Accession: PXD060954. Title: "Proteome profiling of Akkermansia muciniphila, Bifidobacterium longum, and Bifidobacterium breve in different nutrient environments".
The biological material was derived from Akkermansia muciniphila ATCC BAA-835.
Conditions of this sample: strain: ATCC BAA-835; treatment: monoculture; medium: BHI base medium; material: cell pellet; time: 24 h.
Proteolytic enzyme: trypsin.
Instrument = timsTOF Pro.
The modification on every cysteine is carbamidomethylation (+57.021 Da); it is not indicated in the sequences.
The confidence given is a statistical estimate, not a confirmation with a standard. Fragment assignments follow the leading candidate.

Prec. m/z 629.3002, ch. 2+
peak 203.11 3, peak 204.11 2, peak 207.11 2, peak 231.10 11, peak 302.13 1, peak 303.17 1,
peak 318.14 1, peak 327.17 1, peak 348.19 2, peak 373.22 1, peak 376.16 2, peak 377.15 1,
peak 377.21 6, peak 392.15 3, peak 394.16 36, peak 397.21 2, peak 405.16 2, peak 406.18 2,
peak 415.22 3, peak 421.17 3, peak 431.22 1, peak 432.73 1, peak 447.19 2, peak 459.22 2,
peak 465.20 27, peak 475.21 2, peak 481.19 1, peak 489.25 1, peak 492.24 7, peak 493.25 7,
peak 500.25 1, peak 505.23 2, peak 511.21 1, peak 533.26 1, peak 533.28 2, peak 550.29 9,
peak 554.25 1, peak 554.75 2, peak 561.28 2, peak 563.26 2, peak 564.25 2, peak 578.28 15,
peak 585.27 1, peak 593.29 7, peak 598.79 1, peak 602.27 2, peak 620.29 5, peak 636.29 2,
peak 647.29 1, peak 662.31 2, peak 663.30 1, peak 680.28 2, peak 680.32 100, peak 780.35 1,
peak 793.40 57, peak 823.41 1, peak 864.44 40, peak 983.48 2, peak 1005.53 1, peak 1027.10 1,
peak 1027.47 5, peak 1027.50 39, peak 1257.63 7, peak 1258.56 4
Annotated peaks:
ion	m/z
y3	377.21
y4	492.24
y5	593.29
y6	680.32
y7	793.40
y7++	397.21
y8	864.44
y8++	432.73
y9	1027.50
b2	231.10
b3	394.16
b4	465.20
b5	578.28
y4-NH3	475.21
y6-H2O	662.31
y6-NH3	663.30
b4-H2O	447.19
a5	550.29
precursor-H2O++	620.29
internal YAI	348.19
Sequence: TEYAISTDTTR - 99%
Chemical formula: C52H84N14O22
Calculated mass: 1256.5885 Da
Matched intensity: 81%
Bonds covered: 7 of 10
Protein match: Beta sliding clamp (Amuc_0816, B2UQB4)
Precursor neutral mass: 1256.586 Da
Order taken from the database: T1-E2, T9-R11